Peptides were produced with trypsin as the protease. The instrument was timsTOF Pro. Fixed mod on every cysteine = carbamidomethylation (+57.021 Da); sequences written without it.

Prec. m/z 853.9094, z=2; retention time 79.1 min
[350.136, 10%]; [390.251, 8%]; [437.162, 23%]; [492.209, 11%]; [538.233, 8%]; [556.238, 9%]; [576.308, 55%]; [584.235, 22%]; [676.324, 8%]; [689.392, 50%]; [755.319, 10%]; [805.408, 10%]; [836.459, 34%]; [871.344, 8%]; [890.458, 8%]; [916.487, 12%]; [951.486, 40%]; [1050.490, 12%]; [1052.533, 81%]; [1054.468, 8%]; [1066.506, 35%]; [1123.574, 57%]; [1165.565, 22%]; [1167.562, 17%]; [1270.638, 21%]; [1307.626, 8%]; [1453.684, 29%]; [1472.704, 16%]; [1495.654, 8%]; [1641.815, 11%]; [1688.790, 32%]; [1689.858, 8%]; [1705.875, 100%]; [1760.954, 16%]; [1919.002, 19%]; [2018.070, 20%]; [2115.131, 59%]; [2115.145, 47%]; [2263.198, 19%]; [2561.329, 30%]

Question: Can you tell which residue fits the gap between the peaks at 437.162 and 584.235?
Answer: Observed 147.073, residue mass 147.068, matched to phenylalanine (F).

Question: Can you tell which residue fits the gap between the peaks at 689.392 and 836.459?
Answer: Observed 147.067, residue mass 147.068, matched to phenylalanine (F).

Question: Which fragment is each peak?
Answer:
ion	m/z
y5	576.31
y6 +I	689.39
y7 +F	836.46
y8 +D	951.49
y9 +T	1052.53
y10 +A	1123.57
y11 +F	1270.64
y13 +SD	1472.70
b4	437.16
b5 +F	584.24
b8 +ATD	871.34
a5	556.24
int SDF	350.14

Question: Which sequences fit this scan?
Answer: AYSDFATDFITQATR
Posterior probability: 99%
Runners-up: nothing close

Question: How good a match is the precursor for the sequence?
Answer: m/z (calc) = 853.9047; error = +5.6 ppm.